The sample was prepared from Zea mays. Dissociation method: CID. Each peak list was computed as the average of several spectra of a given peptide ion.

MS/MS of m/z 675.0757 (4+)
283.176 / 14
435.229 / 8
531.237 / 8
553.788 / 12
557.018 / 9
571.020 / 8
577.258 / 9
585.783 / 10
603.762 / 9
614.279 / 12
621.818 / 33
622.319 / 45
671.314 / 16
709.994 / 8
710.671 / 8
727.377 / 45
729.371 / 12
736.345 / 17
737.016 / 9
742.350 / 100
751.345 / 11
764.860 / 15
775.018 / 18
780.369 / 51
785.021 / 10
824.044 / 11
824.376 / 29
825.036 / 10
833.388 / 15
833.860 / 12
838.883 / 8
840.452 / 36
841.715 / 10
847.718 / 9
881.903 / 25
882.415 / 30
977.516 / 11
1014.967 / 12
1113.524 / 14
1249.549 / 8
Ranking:
  GVAMNPVEHPHGGGN[Deamidated]HQHIGHASTVR [0.80]
  GVAMNPVEHPHGGGNHQ[Deamidated]HIGHASTVR [0.20]
Same sequence; the site is what is uncertain.
Annotated peaks for the leading candidate: {"y(11)²⁺": 621.818, "y(11)²⁺ 13C": 622.319, "y(20)³⁺": 709.994, "y(7)": 727.377, "y(14)²⁺": 736.345, "y(21)³⁺": 742.350, "y(15)²⁺": 764.860, "b(23)³⁺": 775.018, "y(22)³⁺": 780.369, "y(23)³⁺": 824.044, "y(16)-H2O²⁺": 824.376, "y(16)²⁺": 833.388, "y(8)": 840.452, "b(25)³⁺": 841.715, "y(24)³⁺": 847.718, "y(17)²⁺": 881.903, "y(17)²⁺ 13C": 882.415, "y(9)": 977.516, "y(19)²⁺": 1014.967}